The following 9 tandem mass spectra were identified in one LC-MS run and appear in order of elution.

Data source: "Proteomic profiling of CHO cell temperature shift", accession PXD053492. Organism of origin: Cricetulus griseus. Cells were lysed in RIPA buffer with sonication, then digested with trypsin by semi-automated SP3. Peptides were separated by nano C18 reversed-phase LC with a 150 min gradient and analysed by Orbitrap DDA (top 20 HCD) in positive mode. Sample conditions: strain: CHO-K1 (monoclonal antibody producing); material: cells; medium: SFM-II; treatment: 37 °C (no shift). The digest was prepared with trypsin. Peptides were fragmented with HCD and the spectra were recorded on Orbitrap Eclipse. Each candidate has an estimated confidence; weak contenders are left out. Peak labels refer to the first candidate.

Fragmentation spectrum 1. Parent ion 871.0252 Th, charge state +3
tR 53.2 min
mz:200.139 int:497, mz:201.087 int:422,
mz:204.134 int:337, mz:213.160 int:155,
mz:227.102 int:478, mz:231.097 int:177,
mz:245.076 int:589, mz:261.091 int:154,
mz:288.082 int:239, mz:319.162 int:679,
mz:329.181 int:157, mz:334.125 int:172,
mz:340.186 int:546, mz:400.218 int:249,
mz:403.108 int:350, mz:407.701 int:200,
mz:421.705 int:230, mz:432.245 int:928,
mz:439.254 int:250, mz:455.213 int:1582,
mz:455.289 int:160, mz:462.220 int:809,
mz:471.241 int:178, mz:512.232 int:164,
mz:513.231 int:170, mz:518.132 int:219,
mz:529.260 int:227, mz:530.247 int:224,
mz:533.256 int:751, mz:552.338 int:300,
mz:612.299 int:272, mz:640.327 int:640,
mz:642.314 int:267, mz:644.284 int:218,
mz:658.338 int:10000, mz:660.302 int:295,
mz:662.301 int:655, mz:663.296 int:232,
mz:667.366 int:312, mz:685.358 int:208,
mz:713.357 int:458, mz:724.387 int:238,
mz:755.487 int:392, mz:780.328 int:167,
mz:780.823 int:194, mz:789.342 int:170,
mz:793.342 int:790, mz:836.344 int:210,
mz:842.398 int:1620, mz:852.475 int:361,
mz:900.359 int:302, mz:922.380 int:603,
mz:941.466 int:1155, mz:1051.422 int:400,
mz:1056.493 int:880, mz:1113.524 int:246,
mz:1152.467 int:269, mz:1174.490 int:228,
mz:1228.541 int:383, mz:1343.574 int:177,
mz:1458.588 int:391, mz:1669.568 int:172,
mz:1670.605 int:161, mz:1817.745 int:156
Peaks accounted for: 245.08 y2-H2O, 288.08 int. DGD, 329.18 int. EAK, 334.13 y3, 400.22 int. EAKA, 403.11 int. DGDD, 421.71 b7++, 462.22 y4, 471.24 b8++, 533.26 y5, 642.31 b5, 644.28 y6-H2O, 662.30 y6, 685.36 a6, 713.36 b6, 780.33 b14++, 780.82 b14++ isotope, 793.34 y7, 836.34 b15-NH3++, 842.40 b7, 900.36 b16-H2O++, 922.38 y8, 941.47 b8, 1051.42 y9, 1056.49 b9, 1113.52 b10, 1152.47 y10, 1174.49 b21++, 1228.54 b11, 1343.57 b12, 1458.59 b13, 1817.75 b16
Putative IDs:
  LERENAEVDGDDDTEEMEAKAED as its M+1 isotope: 99%
Molecular formula: C102H160N28O50S | Theoretical neutral mass: 2609.0559 Da | Backbone bonds with an ion: 17 of 22 | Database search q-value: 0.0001 | Measured neutral mass: 2610.054 Da (M+1 peak) | Residues whose order the peaks leave open: L1-N5, E22-D23

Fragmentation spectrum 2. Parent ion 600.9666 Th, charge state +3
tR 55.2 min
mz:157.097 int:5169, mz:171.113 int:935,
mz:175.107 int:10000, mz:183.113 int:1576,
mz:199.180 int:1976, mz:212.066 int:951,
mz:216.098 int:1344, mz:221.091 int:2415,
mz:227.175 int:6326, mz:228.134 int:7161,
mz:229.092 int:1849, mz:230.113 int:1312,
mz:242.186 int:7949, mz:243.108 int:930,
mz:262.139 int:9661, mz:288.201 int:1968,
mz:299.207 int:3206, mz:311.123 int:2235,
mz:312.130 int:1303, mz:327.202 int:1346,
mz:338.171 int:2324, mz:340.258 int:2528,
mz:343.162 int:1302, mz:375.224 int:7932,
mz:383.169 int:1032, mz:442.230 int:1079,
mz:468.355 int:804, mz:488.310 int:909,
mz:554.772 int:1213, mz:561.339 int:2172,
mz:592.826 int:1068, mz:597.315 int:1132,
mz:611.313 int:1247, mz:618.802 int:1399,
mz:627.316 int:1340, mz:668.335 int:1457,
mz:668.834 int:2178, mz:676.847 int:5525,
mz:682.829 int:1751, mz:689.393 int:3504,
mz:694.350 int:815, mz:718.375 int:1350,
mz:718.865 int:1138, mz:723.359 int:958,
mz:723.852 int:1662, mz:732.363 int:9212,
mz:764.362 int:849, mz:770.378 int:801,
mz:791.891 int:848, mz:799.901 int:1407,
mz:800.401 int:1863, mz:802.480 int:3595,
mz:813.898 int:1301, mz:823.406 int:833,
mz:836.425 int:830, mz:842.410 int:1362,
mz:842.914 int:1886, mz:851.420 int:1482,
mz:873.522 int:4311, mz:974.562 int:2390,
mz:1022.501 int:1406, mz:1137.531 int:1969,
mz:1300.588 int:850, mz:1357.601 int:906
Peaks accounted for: 157.10 b2, 175.11 y2, 228.13 b3, 243.11 int. GGQ, 299.21 a4, 327.20 b4, 338.17 y3, 343.16 int. GAVD, 442.23 b5, 554.77 b11++, 611.31 b12++, 668.34 b14++, 668.83 b14++ isotope, 723.36 b15-H2O++, 723.85 b15-NH3++, 732.36 b15++, 813.90 b16++, 842.41 b17++, 842.91 b17++ isotope, 851.42 y17++
Putative IDs:
  VGAVDADKHQSLGGQYGV: 99%
Molecular formula: C77H121N23O27 | Theoretical neutral mass: 1799.8802 Da | Backbone bonds with an ion: 11 of 17 | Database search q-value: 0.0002 | Measured neutral mass: 1799.878 Da | Residues whose order the peaks leave open: A6-S11

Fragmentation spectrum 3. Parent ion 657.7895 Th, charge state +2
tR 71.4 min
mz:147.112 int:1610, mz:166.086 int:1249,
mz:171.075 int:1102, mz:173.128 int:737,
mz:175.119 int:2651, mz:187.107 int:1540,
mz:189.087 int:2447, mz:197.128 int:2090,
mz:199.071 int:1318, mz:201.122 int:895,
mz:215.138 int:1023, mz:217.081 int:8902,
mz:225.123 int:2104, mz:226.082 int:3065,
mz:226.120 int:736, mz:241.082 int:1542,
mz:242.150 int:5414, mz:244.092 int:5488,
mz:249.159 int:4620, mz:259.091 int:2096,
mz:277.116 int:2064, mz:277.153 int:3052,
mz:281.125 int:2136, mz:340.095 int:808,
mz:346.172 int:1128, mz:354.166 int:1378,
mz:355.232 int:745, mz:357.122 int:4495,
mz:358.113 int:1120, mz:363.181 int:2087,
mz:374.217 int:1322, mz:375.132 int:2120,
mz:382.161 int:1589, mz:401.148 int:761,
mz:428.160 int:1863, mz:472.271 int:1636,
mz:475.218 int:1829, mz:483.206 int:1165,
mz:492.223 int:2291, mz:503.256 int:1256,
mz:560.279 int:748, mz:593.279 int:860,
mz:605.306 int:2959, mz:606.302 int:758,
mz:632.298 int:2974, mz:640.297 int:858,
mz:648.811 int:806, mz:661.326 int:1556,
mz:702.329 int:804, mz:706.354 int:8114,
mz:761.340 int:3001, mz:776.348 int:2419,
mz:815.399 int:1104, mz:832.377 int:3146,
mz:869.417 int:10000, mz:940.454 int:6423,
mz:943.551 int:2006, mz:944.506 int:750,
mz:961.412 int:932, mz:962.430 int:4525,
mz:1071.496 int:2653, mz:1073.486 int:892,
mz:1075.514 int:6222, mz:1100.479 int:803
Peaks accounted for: 175.12 y1, 226.08 b2-H2O, 244.09 b2, 357.12 b3-H2O, 363.18 y3, 375.13 b3, 428.16 b4-H2O, 492.22 y4, 605.31 y5, 706.35 y6, 869.42 y7, 940.45 y8, 1071.50 y9
Putative IDs:
  ENMAYTIEGMR: 90%
Molecular formula: C54H87N15O19S2 | Theoretical neutral mass: 1313.5744 Da | Backbone bonds with an ion: 8 of 10 | Measured neutral mass: 1313.564 Da | Residues whose order the peaks leave open: E1-N2, G9-M10

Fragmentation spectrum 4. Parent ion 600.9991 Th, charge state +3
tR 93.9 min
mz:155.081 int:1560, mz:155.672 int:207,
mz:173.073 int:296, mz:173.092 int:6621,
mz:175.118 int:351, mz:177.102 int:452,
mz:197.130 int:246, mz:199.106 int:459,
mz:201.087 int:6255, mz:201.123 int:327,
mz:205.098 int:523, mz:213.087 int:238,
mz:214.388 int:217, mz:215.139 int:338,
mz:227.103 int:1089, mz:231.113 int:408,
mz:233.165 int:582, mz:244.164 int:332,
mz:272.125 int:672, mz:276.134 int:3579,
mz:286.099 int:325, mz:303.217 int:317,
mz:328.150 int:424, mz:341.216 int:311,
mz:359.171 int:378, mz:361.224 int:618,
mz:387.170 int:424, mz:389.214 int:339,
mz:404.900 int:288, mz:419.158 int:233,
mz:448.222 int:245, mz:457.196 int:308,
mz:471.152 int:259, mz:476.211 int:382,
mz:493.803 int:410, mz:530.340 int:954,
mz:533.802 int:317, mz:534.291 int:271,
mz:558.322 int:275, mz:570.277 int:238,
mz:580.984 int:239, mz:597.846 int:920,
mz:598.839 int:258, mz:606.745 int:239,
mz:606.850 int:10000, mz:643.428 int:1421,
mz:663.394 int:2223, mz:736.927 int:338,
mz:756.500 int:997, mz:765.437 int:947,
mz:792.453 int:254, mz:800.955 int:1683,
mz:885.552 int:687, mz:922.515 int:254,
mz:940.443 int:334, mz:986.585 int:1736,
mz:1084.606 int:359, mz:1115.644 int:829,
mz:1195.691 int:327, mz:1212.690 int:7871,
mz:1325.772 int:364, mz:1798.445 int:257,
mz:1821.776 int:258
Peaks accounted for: 173.09 a2, 177.10 int. GF-CO, 199.11 int. PE-CO, 201.09 b2, 205.10 int. GF, 227.10 int. PE, 272.13 b3, 276.13 int. AGF, 303.22 y2, 328.15 int. PET, 341.22 int. LLN, 448.22 a5, 457.20 int. PETE, 476.21 b5, 493.80 y8++, 530.34 y4, 558.32 y9++, 570.28 int. PETEL, 597.85 y10-H2O++, 606.85 y10++, 643.43 y5, 663.39 y11++, 736.93 y12++, 756.50 y6, 765.44 y13++, 792.45 y14-NH3++, 800.96 y14++, 885.55 y7, 986.59 y8, 1115.64 y9, 1212.69 y10, 1325.77 y11
Putative IDs:
  AEAGFLPETELLNLRK: 99%
Molecular formula: C81H133N21O25 | Theoretical neutral mass: 1799.9781 Da | Backbone bonds with an ion: 12 of 15 | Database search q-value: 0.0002 | Measured neutral mass: 1799.975 Da | Residues whose order the peaks leave open: A1-E2, N13-L14, R15-K16

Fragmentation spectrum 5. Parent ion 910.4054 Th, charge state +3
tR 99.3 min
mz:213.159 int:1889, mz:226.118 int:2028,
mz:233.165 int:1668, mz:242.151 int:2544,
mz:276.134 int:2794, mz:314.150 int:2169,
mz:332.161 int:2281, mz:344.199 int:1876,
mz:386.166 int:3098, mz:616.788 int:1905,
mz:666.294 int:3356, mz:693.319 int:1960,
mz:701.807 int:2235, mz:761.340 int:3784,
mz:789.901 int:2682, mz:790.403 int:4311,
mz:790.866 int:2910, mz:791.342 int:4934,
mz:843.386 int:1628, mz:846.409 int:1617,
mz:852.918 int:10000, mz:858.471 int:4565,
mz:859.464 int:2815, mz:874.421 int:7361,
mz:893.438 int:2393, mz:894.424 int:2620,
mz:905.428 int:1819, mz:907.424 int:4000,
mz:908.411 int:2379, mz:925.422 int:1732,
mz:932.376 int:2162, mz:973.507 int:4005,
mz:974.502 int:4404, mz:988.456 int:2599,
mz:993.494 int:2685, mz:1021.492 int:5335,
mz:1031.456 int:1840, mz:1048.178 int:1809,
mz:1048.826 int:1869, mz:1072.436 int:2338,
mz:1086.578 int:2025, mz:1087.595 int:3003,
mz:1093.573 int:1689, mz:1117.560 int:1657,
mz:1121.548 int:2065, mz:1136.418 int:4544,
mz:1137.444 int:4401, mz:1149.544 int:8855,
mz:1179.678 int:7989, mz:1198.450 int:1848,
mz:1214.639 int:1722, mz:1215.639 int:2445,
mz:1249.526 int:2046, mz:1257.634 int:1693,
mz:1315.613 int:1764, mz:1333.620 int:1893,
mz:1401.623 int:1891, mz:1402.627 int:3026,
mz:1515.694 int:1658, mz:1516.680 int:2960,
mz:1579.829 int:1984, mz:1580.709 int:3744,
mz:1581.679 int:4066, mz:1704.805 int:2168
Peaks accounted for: 314.15 int. PSF-H2O, 332.16 int. PSF, 386.17 y3, 761.34 b6, 874.42 b7, 932.38 y8, 993.49 a8, 1021.49 b8, 1072.44 y10-CH4SO, 1121.55 a9, 1136.42 y10, 1149.54 b9, 1249.53 y11, 1315.61 b11-H2O, 1333.62 b11
Putative IDs:
  FRC[+57.0215]PEALFQPSFLGM[+15.9949]ESC[+57.0215]GIHET: 90%
Molecular formula: C119H177N31O37S3 | Theoretical neutral mass: 2728.2084 Da | Backbone bonds with an ion: 9 of 22 | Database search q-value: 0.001 | Measured neutral mass: 2728.194 Da | Residues whose order the peaks leave open: F1-A6, P10-S11, G14-M15, E16-I20, H21-T23

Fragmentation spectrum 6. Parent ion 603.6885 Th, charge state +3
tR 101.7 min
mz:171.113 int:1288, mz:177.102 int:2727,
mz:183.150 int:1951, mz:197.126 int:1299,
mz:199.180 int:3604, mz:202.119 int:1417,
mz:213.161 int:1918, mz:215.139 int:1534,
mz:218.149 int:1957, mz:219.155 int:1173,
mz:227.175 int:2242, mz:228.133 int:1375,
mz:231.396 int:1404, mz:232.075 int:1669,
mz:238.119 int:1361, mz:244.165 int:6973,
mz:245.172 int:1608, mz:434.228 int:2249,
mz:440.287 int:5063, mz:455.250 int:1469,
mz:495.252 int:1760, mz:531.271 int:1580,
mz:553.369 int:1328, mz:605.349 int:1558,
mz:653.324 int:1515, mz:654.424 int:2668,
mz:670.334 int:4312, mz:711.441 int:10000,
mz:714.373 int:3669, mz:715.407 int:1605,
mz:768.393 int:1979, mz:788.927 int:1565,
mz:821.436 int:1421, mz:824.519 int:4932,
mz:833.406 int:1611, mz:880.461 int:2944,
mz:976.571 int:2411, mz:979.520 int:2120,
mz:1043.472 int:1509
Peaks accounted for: 202.12 a2, 244.17 y2, 440.29 y4, 531.27 b5, 553.37 y5, 654.42 y6, 711.44 y7, 768.39 b8-H2O, 824.52 y8
Putative IDs:
  QTLSTPGTVVLGTIPVPK as its M+1 isotope: 90%
Molecular formula: C82H142N20O25 | Theoretical neutral mass: 1807.0455 Da | Backbone bonds with an ion: 7 of 17 | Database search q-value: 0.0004 | Measured neutral mass: 1808.044 Da (M+1 peak) | Residues whose order the peaks leave open: Q1-T5, P6-V10, P15-V16, P17-K18

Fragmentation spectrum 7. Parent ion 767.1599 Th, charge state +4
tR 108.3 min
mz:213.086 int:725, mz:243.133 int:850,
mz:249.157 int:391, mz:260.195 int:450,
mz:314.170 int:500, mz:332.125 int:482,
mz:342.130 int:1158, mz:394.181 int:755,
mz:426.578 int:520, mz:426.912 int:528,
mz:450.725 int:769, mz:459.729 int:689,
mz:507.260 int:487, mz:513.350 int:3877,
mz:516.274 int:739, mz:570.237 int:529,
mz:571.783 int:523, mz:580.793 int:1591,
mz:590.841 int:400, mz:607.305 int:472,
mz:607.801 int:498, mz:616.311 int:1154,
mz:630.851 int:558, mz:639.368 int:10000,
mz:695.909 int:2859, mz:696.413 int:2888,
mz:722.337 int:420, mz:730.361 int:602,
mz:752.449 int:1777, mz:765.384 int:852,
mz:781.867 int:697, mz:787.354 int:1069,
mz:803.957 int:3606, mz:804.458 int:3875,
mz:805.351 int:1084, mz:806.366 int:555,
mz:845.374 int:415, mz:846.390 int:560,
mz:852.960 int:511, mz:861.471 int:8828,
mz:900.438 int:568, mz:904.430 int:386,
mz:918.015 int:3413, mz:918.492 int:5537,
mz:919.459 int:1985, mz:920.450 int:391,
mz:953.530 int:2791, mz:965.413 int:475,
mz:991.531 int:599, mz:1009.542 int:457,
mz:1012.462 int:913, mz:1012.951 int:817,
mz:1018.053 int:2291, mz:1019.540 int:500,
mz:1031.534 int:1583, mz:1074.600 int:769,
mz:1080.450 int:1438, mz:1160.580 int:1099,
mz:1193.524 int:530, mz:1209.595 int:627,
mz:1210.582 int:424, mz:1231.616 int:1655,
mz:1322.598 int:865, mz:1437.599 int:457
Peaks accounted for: 243.13 int. LE, 314.17 int. LEA, 332.13 int. LDC, 394.18 b9-H2O++, 426.58 y11+++, 426.91 y11+++ isotope, 450.73 b10-H2O++, 459.73 b10++, 507.26 b11-H2O++, 513.35 y4, 516.27 b11++, 571.78 b12-H2O++, 580.79 b12++, 590.84 y10++, 607.31 b13-H2O++, 607.80 b13-NH3++, 616.31 b13++, 630.85 y11-NH3++, 639.37 y11++, 695.91 y12++, 696.41 y12++ isotope, 730.36 b15++, 752.45 y13++, 781.87 b16++, 787.35 b9-H2O, 803.96 y14++, 804.46 y14++ isotope, 852.96 y15-NH3++, 861.47 y15++, 900.44 b10-H2O, 918.02 y16++, 953.53 y17++, 1009.54 y18-NH3++, 1018.05 y18++, 1031.53 b11, 1074.60 y19++, 1160.58 b12, 1231.62 b13
Putative IDs:
  KDGSASGTTLLEALDCILPPTRPTDKPLR: 90%
Molecular formula: C132H225N37O44S | Theoretical neutral mass: 3064.6227 Da | Backbone bonds with an ion: 11 of 28 | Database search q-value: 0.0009 | Measured neutral mass: 3064.610 Da | Residues whose order the peaks leave open: K1-L10, P20-D25, K26-R29

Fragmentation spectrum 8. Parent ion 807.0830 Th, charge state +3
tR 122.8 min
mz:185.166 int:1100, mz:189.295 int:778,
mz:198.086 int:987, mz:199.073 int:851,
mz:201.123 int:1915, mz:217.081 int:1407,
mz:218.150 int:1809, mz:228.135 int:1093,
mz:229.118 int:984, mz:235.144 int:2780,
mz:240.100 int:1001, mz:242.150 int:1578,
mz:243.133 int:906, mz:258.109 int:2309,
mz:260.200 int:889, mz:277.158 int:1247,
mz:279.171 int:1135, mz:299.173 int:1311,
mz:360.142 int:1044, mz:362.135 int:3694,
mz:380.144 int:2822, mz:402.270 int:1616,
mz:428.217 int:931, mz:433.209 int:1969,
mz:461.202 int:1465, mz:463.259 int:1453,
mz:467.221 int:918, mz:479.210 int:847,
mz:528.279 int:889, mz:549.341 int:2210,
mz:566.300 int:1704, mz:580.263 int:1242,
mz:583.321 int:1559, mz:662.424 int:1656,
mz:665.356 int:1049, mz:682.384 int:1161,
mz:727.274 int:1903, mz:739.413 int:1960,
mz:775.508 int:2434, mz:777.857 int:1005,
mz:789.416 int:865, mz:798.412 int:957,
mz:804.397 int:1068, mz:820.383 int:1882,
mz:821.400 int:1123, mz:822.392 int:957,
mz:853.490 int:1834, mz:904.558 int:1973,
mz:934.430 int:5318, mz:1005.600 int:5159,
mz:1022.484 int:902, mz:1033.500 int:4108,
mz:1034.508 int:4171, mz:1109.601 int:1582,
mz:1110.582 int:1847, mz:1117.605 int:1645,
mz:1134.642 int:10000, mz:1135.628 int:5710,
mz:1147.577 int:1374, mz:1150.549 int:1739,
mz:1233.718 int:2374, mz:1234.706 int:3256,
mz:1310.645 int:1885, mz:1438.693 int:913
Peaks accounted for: 240.10 b2-NH3, 260.20 y2, 467.22 b4-NH3, 566.30 b5-NH3, 583.32 b5, 665.36 b6-NH3, 682.38 b6, 739.41 b7, 820.38 y7, 934.43 y8, 1033.50 y9, 1034.51 y9 isotope, 1109.60 b10, 1438.69 y12
Putative IDs:
  QQVQVVGLQEYLVNC[+57.0215]ADDVIK as its M+1 isotope: 90%
Molecular formula: C105H172N28O35S | Theoretical neutral mass: 2417.2261 Da | Backbone bonds with an ion: 9 of 20 | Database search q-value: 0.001 | Measured neutral mass: 2418.227 Da (M+1 peak) | Residues whose order the peaks leave open: Q1-V5, L8-Q9, Y11-L12, C15-V19, I20-K21

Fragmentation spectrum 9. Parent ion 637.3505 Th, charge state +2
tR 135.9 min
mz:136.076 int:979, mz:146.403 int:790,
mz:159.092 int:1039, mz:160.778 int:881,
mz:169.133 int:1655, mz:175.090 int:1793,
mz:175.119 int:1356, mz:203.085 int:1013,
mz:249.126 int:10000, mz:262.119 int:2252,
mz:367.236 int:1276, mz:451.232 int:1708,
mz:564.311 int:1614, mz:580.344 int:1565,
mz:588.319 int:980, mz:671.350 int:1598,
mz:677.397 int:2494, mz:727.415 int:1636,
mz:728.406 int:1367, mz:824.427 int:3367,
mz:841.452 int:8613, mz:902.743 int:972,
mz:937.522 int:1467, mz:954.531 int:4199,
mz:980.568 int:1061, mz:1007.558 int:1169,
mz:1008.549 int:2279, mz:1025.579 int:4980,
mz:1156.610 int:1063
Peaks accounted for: 175.09 int. AM-CO, 203.09 int. AM, 249.13 y2, 262.12 int. FN, 367.24 b4, 580.34 b7, 727.42 b8, 824.43 b9-NH3, 841.45 b9, 937.52 b10-NH3, 954.53 b10, 1007.56 b11-H2O, 1008.55 b11-NH3, 1025.58 b11, 1156.61 b12
Putative IDs:
  LGPVGGVFNLAMV: 99%
Molecular formula: C59H96N14O15S | Theoretical neutral mass: 1272.6900 Da | Backbone bonds with an ion: 7 of 12 | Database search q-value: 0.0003 | Measured neutral mass: 1272.686 Da | Residues whose order the peaks leave open: L1-V4, G5-V7